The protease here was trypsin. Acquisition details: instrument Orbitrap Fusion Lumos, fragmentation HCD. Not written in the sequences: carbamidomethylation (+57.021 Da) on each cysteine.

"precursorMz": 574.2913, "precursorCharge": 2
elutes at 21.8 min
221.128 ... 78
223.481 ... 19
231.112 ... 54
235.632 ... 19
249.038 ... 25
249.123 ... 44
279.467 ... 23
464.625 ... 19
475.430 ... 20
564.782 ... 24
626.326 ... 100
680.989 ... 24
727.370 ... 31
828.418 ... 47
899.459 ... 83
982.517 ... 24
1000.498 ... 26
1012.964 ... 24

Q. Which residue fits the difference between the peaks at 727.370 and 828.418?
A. Gap: 101.048 | Match: threonine (T) | Residue mass: 101.048

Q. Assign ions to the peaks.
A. 626.326 = y(6), 727.370 = y(7), 828.418 = y(8), 899.459 = y(9), 1000.498 = y(10), 249.123 = b(2), 231.112 = b(2)-H2O, 221.128 = a(2)

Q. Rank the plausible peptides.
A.
- FTATTPHASSK: 99%